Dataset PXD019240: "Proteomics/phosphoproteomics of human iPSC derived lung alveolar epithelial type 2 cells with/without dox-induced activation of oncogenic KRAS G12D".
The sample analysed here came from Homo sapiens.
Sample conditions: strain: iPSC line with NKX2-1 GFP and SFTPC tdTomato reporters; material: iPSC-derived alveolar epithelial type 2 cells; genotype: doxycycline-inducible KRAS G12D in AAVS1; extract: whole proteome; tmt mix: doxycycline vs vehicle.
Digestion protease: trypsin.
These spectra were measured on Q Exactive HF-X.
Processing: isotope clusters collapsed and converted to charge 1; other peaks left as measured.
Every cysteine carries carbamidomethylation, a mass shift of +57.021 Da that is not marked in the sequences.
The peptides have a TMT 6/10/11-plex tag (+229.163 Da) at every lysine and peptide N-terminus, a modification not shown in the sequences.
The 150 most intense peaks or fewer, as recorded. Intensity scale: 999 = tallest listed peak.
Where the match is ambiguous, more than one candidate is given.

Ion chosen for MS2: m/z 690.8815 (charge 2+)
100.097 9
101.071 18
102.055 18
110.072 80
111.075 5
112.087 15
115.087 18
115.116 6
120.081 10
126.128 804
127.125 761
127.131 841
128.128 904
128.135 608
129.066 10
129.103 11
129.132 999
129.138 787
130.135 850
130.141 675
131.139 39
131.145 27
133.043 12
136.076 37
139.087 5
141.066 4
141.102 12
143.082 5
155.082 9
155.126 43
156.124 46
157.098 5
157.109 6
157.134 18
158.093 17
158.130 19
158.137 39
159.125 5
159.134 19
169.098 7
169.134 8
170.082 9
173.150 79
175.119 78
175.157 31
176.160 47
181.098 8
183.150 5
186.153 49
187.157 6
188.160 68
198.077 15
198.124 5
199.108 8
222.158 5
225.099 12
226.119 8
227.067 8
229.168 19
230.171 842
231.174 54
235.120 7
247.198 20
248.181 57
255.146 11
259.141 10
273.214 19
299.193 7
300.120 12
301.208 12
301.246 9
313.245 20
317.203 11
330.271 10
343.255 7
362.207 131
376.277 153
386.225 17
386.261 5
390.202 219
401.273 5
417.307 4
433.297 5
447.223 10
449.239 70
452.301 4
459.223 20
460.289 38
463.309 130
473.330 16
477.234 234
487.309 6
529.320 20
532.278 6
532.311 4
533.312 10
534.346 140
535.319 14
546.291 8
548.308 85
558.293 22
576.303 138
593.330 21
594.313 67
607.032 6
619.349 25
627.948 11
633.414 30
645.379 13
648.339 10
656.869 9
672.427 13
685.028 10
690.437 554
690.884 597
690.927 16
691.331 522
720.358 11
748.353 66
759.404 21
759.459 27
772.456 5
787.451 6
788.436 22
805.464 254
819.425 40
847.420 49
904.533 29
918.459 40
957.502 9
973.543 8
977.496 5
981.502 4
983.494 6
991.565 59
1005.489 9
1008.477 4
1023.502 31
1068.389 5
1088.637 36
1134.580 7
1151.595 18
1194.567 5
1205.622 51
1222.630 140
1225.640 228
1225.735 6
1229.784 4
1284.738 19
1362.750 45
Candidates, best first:
1) CSVN[+0.9840]GVASK	0.95
PTMs: deamidation on N4; Molecular formula: C52[13C]8H103N13[15N]2O19S; Monoisotopic mass: 1379.7484 Da; Backbone bonds with an ion: 7 of 8; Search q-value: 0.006; Source protein: Methylcrotonoyl-CoA carboxylase subunit alpha, mitochondrial (MCCC1, Q96RQ3); Protein positions: 600-608; Observed mass: 1379.748 Da; Order taken from the database: N4-G5
Peak identities:
* 126.13 = reporter ion
* 127.13 = reporter ion
* 127.13 = reporter ion
* 128.13 = reporter ion
* 128.14 = reporter ion
* 129.10 = internal GV-CO
* 129.13 = reporter ion
* 129.14 = reporter ion
* 130.14 = reporter ion
* 130.14 = reporter ion
* 131.14 = reporter ion
* 131.15 = reporter ion
* 133.04 = C(cam) immonium
* 157.10 = internal GV
* 230.17 = cleaved tag
* 231.17 = cleaved tag 13C
* 362.21 = a1
* 376.28 = y1
* 390.20 = b1
* 449.24 = a2
* 459.22 = b2-H2O
* 463.31 = y2
* 477.23 = b2
* 534.35 = y3
* 548.31 = a3
* 558.29 = b3-H2O
* 576.30 = b3
* 633.41 = y4
* 672.43 = y5-H2O
* 690.88 = prec 2+
* 720.36 = a5
* 748.35 = b5
* 787.45 = y6-H2O
* 788.44 = y6-NH3
* 805.46 = y6
* 819.43 = a6
* 847.42 = b6
* 904.53 = y7
* 918.46 = b7
* 977.50 = a8
* 991.57 = y8
* 1005.49 = b8